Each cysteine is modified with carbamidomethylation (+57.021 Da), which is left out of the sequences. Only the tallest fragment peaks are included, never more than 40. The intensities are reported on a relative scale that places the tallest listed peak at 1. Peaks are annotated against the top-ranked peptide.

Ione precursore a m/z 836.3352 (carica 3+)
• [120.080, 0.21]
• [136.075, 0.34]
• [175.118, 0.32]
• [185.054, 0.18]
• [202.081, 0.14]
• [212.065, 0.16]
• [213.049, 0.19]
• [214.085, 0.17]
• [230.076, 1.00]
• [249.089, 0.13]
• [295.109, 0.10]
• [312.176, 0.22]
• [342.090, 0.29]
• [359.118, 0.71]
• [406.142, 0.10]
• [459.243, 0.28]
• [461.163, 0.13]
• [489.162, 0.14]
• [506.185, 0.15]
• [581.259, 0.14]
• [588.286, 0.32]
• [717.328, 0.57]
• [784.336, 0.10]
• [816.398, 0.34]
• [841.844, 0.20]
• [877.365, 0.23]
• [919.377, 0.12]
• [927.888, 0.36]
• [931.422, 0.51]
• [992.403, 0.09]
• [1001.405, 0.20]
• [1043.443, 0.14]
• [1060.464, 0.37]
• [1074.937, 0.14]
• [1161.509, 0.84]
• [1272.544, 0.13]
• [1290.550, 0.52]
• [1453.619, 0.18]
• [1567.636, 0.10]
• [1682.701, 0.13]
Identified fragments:
175.118 y(1)
312.176 y(2)
459.243 y(3)
588.286 y(4)
717.328 y(5)
816.398 y(6)
931.422 y(7)
1060.464 y(8)
1161.509 y(9)
581.259 y(9)^2+
1290.550 y(10)
1453.619 y(11)
784.336 y(12)^2+
841.844 y(13)^2+
877.365 y(14)^2+
927.888 y(15)^2+
1001.405 y(16)^2+
1074.937 y(17)^2+
230.076 b(2)
359.118 b(3)
506.185 b(4)
1043.443 y(8)-NH3
1272.544 y(10)-H2O
919.377 y(15)-NH3^2+
992.403 y(16)-H2O^2+
212.065 b(2)-H2O
213.049 b(2)-NH3
342.090 b(3)-NH3
489.162 b(4)-NH3
202.081 a(2)
249.089 internal-M[+15.9949]T
295.109 internal-FM[+15.9949]
120.080 imm(F)
136.075 imm(Y)
Call: DNEFM[+15.9949]TADNYETEDVEEFHR
Conf.: 99%
Not ruled out: nothing close
Calculated monoisotopic mass: 2505.9867 Da | Mass error: -1.2 ppm | Share of listed intensity explained: 92% | Cleavages seen: 18 of 19 | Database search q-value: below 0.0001 | Neutral mass: 2505.984 Da | Order taken from the database: D1-N2

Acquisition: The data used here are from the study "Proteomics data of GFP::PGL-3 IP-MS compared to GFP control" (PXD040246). Sample: Caenorhabditis elegans. Conditions of this sample: material: embryos; treatment: heat stress (26 °C); extract: GFP-Trap immunoprecipitation. The sample was digested using trypsin. The mass spectrometer used was Orbitrap Exploris 480, with HCD as the fragmentation method.